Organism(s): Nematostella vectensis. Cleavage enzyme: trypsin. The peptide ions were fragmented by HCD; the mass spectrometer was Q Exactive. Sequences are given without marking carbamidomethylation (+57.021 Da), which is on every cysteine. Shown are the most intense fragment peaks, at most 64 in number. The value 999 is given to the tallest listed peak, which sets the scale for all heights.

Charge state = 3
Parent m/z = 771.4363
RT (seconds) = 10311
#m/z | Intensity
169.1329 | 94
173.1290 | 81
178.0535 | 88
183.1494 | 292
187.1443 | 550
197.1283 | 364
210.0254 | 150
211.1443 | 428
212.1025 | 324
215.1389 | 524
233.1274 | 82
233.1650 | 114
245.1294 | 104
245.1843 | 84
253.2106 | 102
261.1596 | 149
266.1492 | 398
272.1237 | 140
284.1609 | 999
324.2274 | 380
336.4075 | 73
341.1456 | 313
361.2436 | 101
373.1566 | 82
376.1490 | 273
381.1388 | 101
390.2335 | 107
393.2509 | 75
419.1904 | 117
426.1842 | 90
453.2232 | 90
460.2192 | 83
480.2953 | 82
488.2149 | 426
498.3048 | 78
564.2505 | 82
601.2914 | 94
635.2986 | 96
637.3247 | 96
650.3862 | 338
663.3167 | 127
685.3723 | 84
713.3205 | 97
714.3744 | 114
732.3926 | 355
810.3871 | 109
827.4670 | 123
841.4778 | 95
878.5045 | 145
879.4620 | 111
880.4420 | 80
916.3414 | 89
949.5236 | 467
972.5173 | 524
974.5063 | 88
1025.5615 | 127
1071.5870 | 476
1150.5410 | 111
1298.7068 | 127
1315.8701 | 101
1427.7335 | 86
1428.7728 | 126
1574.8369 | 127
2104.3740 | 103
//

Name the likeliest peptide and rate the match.
ITSLPLLFENIVMETLHTLK
Match confidence: 0.99

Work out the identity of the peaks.
361.2436 y3 +TLK, 498.3048 y4 +H, 841.4778 y7 +ETL, 972.5173 y8 +M, 1071.5870 y9 +V, 1298.7068 y11 +NI, 714.3744 y12++ +E, 1574.8369 y13 +F, 949.5236 y16++ +PLL, 215.1389 b2 +IT, 480.2953 y4-H2O, 197.1283 b2-H2O, 284.1609 b3-H2O, 187.1443 a2, 324.2274 internal LPL

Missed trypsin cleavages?
The peptide contains none.

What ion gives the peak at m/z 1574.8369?
m/z 1574.8369: y13, the last 13 residues (FENIVMETLHTLK), charge 1+.

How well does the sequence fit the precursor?
Calculation gives m/z 771.4360, hence an error of +0.4 ppm.